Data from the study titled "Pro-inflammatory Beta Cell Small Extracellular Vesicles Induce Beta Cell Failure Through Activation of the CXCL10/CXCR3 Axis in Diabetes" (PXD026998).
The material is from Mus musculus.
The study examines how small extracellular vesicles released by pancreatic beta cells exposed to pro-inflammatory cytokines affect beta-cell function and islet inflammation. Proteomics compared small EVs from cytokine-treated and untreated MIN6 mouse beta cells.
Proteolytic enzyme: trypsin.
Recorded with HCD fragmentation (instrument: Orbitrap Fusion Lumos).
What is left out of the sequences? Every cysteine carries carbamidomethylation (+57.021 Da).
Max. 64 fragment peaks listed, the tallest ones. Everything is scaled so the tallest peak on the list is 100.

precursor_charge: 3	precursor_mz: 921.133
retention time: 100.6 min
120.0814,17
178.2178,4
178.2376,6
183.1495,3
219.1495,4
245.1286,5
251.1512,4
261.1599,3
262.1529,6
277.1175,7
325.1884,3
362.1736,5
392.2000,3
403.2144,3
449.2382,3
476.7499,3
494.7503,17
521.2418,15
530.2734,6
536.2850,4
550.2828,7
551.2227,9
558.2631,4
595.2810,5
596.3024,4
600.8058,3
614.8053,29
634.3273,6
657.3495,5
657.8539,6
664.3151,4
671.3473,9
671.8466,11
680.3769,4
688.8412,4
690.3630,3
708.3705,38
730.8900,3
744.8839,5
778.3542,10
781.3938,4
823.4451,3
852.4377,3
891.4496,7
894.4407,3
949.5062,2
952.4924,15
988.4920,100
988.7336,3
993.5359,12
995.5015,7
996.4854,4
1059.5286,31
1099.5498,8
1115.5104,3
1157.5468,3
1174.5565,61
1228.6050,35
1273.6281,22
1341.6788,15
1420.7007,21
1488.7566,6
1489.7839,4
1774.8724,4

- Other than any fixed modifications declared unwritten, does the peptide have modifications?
  No, there is none to report.

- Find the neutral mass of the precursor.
  With 1.00728 as the proton mass, (m/z − 1.00728) × 3 = 2760.377 Da.

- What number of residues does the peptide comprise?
  The peptide has 24 residues.

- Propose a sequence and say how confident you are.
  IHESAGLPFFEIFVDAPLNICESR
ID confidence: 99%

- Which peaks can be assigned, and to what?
  988.4920 (y8); 1174.5565 (y10); 708.3705 (b7); 1228.6050 (b11); 1059.5286 (y9); 614.8053 (b11++); 1273.6281 (y11); 1420.7007 (y12); 494.7503 (y8++); 120.0814 (F immonium); 952.4924 (b9); 1341.6788 (b12); 521.2418 (int(PFFE)); 671.8466 (b12++ isotope); 778.3542 (y6); 551.2227 (y4); 671.3473 (b12++); 1099.5498 (b10); 277.1175 (int(FE)); 550.2828 (b10++); 262.1529 (y2); 530.2734 (y9++); 634.3273 (int(PFFEI)); 1488.7566 (b13); 595.2810 (b6); 362.1736 (int(FVD)); 744.8839 (b13++); 245.1286 (y2-NH3); 781.3938 (int(PFFEIF)); 664.3151 (y5); 680.3769 (a7); 251.1512 (b2); 476.7499 (b9++); 392.2000 (int(PFF)); 403.2144 (b8++); 261.1599 (int(IF)); 325.1884 (int(PLN)); 690.3630 (b7-H2O)

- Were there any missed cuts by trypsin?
  Count: 0.

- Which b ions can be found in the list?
  b2, b6, b7, b8, b9, b10, b11, b12 and b13.

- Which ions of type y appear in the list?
  y2, y4, y5, y6, y8, y9, y10, y11 and y12.

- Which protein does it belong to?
  Bifunctional 3'-phosphoadenosine 5'-phosphosulfate synthase 2 (Papss2, O88428), residues 136 to 159; number of other genes with the same peptide: 1.